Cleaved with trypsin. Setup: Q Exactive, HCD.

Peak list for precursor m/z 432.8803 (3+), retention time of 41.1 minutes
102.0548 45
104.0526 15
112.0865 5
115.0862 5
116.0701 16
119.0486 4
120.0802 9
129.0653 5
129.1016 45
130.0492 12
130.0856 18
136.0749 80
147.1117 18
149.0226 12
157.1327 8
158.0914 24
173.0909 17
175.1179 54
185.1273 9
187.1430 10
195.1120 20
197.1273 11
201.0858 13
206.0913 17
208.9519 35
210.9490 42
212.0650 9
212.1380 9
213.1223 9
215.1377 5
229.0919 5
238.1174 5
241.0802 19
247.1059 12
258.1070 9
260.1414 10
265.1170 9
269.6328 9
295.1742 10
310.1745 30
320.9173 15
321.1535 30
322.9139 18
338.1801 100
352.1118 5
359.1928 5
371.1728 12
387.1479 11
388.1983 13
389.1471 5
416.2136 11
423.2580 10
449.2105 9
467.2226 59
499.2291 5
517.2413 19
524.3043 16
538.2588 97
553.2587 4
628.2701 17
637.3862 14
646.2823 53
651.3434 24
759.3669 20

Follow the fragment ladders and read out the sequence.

The precursor m/z of 432.8803 at charge 3+ translates to a neutral mass of 1295.619 Da.

y-ion series, C-terminus onward, starting at 19.018 (water plus a proton):
y1 175.1179: +156.1001 = R
y2 338.1801: +163.0622 = Y
y3 467.2226: +129.0425 = E
y4 538.2588: +71.0362 = A
y5 651.3434: +113.0846 = L/I
The whole peptide (MH+) lies 645.28 above the last y ion, matching unidentified residues

Starting from a proton (1.007), the b series reads from the N-terminus:
b2 260.1414: +259.1341 = a gap (could be K + M, in either order)
b3 388.1983: +128.0569 = Q
b4 517.2413: +129.0430 = E
b5 646.2823: +129.0410 = E
b6 759.3669: +113.0846 = L/I

Together the steps give [gap 259.1341]QEELAEYR, with each open stretch written as its mass. Mass does not tell L from I, so L stands for either.

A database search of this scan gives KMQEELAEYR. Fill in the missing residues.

259.1341 = KM (calculated 259.135)
The whole peptide comes to 1295.618 Da, against 1295.619 measured.

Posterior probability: 0.99
Annotated peaks:
imm E: 102.05
imm M: 104.05
imm R-NH3: 112.09
imm Y: 136.07
LA-CO internal: 157.13
y(1)-NH3: 158.09
AE-CO internal: 173.09
y(1): 175.12
LA internal: 185.13
AE internal: 201.09
QE internal: 258.11
b(2): 260.14
y(4)++: 269.63
y(2)-NH3: 321.15
y(2): 338.18
b(3)-NH3: 371.17
QEE internal: 387.15
b(3): 388.20
MQE internal: 389.15
y(3)-H2O: 449.21
y(3): 467.22
b(4)-H2O: 499.23
b(4): 517.24
y(4): 538.26
b(5)-H2O: 628.27
b(5): 646.28
y(5): 651.34
b(6): 759.37